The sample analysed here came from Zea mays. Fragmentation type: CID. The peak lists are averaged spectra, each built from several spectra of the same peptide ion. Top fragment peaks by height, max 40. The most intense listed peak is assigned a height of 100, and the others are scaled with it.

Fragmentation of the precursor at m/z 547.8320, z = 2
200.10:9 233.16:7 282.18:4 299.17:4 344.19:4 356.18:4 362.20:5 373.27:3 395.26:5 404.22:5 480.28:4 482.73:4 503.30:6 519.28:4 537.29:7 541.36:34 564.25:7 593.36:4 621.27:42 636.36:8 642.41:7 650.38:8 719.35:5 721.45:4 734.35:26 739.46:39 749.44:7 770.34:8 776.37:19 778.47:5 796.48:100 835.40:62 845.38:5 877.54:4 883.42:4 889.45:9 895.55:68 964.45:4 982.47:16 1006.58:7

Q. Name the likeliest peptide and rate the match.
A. AQVGPTPALIK
P(correct): 0.99

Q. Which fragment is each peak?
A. 373.27 y3; 541.36 y5; 642.41 y6; 739.46 y7; 796.48 y8; 895.55 y9; 200.10 b2; 299.17 b3; 356.18 b4; 721.45 y7-H2O; 778.47 y8-H2O; 877.54 y9-H2O; 1006.58 y10-NH3; 503.30 y10-H2O^2; 282.18 PAL internal; 395.26 PALI internal; 480.28 PTPAL internal; 593.36 PTPALI internal

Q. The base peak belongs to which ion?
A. The peak at m/z 796.48 comes from y8, that is, the last 8 residues (GPTPALIK), charge 1+.